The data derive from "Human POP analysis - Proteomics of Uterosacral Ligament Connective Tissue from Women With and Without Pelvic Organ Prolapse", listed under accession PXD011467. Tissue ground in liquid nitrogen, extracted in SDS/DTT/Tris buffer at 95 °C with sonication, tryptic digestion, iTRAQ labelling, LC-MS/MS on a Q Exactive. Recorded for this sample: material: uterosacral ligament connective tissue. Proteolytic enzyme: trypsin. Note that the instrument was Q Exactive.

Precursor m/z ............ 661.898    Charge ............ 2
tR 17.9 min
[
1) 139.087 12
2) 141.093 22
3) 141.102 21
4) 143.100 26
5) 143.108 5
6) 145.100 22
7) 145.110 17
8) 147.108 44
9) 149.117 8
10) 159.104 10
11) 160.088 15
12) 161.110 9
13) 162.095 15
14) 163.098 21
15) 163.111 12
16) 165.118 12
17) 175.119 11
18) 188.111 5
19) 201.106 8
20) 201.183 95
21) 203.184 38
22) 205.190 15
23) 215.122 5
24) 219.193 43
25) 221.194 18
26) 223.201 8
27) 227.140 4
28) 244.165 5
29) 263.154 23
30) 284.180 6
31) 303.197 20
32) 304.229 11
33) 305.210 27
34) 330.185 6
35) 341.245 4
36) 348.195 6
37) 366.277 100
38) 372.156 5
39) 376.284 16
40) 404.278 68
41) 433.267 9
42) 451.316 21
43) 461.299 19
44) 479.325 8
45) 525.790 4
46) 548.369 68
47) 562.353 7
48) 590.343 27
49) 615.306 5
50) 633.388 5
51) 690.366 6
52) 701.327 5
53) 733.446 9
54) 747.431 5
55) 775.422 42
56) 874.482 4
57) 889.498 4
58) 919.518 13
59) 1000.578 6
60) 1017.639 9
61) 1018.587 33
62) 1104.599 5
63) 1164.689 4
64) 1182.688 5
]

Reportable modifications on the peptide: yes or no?
Modified: yes (an iTRAQ 8-plex tag on the N-terminus and an iTRAQ 8-plex tag on K7).

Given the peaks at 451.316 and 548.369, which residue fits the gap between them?
The separation is 97.053, consistent with proline (P) at residue mass 97.053.

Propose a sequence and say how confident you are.
(+304.21)-VGEANPK(+304.21)
P(correct): 95%

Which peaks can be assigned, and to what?
305.210 (whole tag), 376.284 (a1), 404.278 (b1), 451.316 (y1), 461.299 (b2), 548.369 (y2), 562.353 (a3), 590.343 (b3), 733.446 (y4), 747.431 (a5), 775.422 (b5), 919.518 (y6)

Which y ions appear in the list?
y1, y2, y4 and y6.

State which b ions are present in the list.
b1, b2, b3 and b5.

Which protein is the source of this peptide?
Carbonic anhydrase 1 (CA1, P00915), residues 151 to 157.

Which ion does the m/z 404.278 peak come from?
The peak at m/z 404.278 is assigned to b1, which represents the first residue (V), charge 1+.